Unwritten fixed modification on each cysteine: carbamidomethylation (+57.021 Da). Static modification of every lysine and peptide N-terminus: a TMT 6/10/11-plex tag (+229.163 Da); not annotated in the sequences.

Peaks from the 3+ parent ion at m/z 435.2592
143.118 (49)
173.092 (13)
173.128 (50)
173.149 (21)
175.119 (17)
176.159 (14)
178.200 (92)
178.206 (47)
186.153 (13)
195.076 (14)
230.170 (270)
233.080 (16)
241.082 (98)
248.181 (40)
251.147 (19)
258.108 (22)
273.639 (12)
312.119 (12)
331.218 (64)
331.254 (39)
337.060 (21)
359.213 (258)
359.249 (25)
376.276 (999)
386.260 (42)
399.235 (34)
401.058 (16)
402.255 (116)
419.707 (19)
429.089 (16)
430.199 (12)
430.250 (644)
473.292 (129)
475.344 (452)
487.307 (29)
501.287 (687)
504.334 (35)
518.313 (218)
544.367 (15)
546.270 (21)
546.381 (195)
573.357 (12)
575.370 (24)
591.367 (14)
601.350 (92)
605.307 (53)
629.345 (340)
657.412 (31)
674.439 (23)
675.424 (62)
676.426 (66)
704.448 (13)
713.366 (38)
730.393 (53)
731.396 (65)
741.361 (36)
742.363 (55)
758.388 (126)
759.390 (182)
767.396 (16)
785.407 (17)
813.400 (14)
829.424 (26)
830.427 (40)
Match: EAAQEAVK (0.99)
Calculated monoisotopic mass: 1302.7549 Da
Precursor mass error: +0.7 ppm
Intensity explained: 73%
Bonds covered: 7 of 7
Neutral mass: 1302.756 Da
Assignments: 230.17 is intact tag | 258.11 is internal QE | 331.22 is a1 | 359.21 is b1 | 359.25 is y1-NH3 | 376.28 is y1 | 402.26 is a2 | 430.25 is b2 | 473.29 is a3 | 475.34 is y2 | 501.29 is b3 | 546.38 is y3 | 601.35 is a4 | 629.35 is b4 | 657.41 is y4-H2O | 675.42 is y4 | 730.39 is a5 | 741.36 is b5-NH3 | 758.39 is b5 | 829.42 is b6

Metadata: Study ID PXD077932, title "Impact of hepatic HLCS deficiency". The sample originates from Mus musculus. Sample details: run type: fraction series; material: liver; genotype: Hlcs floxed; time: 24 h fasted; tmt mix: eGFP-injected control and iCre-injected Hlcs liver knockout; fraction: 22. Proteins were cut into peptides with trypsin. Instrument used: Orbitrap Fusion Lumos. Fragmentation used: HCD.